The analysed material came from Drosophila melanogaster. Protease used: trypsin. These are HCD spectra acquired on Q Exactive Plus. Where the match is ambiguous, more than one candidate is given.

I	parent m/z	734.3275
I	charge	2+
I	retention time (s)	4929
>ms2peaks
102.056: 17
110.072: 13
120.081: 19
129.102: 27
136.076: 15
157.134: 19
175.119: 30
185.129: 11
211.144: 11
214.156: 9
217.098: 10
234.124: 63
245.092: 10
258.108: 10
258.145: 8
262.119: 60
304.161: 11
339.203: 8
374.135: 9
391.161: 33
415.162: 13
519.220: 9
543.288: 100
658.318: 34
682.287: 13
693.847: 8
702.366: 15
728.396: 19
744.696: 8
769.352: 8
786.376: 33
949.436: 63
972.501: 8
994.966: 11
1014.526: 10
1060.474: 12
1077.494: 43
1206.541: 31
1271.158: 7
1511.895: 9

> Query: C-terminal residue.
R, that is, arginine.

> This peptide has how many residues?
12 residues in total.

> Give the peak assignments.
102.056 = imm E, 120.081 = imm F, 136.076 = imm Y, 175.119 = y1, 234.124 = a2, 245.092 = b2-17, 258.108 = int EQ, 262.119 = b2, 304.161 = y2, 374.135 = b3-17, 391.161 = b3, 519.220 = b4, 543.288 = y5, 658.318 = y6, 682.287 = b5, 769.352 = y7-17, 786.376 = y7, 949.436 = y8, 1060.474 = y9-17, 1077.494 = y9, 1206.541 = y10

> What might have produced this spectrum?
{"NFEQYQDPAAER": "near certain, 99%"}

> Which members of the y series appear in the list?
y1, y2, y5, y6, y7, y8, y9 and y10.